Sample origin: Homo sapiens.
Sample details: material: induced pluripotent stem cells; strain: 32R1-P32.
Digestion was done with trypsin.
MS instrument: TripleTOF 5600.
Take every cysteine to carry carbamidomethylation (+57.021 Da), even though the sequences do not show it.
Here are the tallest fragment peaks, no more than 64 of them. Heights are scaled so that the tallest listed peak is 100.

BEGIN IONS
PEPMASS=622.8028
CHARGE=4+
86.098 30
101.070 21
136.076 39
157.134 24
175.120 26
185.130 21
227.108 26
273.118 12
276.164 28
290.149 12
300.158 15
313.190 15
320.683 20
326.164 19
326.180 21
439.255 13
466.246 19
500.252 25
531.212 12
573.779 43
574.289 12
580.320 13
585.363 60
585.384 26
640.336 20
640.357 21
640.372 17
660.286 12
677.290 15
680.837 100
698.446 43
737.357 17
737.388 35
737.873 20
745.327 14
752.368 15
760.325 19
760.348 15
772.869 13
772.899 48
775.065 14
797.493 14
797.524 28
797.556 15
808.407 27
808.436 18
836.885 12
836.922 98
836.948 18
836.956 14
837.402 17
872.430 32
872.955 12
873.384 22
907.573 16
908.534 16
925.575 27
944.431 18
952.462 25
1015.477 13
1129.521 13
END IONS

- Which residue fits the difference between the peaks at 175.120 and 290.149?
  gap=115.029; residue=aspartate (D); residue mass=115.027

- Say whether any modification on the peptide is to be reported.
  No reportable modification.

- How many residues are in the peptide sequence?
  Length: 23 residues.

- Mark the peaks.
  - y11++, 680.84
- y15++, 836.92
- y13++, 772.90
- y9++, 573.78
- y16++, 872.43
- immonium L/I, 86.10
- y14++, 808.41
- y1+, 175.12
- y8++, 500.25
- y17++, 952.46
- a2+, 157.13
- b9+, 873.38
- immonium Q, 101.07
- b2+, 185.13
- y5+, 640.36
- y5++, 320.68
- internal PPRD, 466.25
- b10+, 944.43
- y12++, 737.36
- y6-NH3+, 752.37
- y7+++, 300.16
- b3+, 313.19
- b7+, 745.33
- b11+, 1015.48
- y9-NH3+, 1129.52
- y2-NH3+, 273.12
- y2+, 290.15

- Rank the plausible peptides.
  * ALQSGQCAGAALDVFTEEPPRDR (confidence 99%)

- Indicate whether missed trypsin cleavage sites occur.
  The enzyme failed to cut after R21, giving a count of 1.